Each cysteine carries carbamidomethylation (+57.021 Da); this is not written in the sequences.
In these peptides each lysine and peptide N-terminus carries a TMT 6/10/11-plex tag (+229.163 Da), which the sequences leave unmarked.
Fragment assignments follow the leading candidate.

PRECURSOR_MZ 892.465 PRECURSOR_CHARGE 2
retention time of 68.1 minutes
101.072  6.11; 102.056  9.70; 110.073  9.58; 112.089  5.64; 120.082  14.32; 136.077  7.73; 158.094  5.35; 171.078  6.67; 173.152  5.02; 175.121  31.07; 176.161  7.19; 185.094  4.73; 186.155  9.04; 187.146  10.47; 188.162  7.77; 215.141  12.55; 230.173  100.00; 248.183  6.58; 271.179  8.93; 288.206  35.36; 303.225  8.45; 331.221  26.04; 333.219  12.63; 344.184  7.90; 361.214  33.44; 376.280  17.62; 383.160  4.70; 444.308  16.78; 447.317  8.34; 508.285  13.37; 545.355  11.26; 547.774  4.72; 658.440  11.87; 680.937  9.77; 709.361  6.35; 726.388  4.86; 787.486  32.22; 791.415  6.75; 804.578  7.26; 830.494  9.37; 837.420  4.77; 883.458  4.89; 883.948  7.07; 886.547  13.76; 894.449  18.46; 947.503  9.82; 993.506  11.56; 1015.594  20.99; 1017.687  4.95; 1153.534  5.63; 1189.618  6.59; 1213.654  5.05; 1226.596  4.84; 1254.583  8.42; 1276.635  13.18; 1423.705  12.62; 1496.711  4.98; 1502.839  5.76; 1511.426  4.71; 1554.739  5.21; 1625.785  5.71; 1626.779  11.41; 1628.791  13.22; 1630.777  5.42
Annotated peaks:
- y1, 175.121
- y2, 288.206
- y6, 791.415
- y8, 947.503
- y10, 1189.618
- y11, 1276.635
- y12, 1423.705
- b1, 361.214
- b2, 508.285
- b4, 709.361
- b5, 837.420
- b6, 894.449
- b7, 993.506
- b8, 1153.534
- b9, 1254.583
- b11, 1496.711
- y1-17, 158.094
- y2-17, 271.179
- a1, 333.219
- a9, 1226.596
- p-18(2+), 883.458
- p-17(2+), 883.948
- internal TLE, 344.184
- imm(Q), 101.072
- imm(E), 102.056
- imm(R-17), 112.089
- imm(F), 120.082
- cleaved tag, 230.173
Putative peptide: MFSNQGVCTLEIR
How sure: almost certain
Modified residues: only the fixed ones; Chemical formula: C73[13C]4H127N20[15N]O23S2; Calculated monoisotopic mass: 1782.8960 Da; Matched intensity: 53%; Bond coverage: 11 of 12; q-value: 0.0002; From protein: Myosin-binding protein C, slow-type (Mybpc1, A0A571BEN1); Position in protein: 1064-1076; Measured neutral mass: 1782.915 Da; Order taken from the database: L10-E11
Likely interfering peptide: TITLEVEPSDTIENVKAK (3+, m/z 892.20): y1 376.280, b2 444.308, y2 447.317, b3 545.355, b4 658.440, b5 787.486, y3 804.578, b6 886.547, b7 1015.594, y5 1017.687

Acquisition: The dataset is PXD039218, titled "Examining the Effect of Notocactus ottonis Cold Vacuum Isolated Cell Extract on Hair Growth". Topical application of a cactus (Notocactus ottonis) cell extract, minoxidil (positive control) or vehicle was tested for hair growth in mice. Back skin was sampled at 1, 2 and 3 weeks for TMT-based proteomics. The sample: organism: Mus musculus; material: skin; treatment: vehicle (propylene glycol, ethanol, water); time: 1 week; fraction: 4. The protein sample was treated with trypsin for digestion. Acquired on Q Exactive with HCD.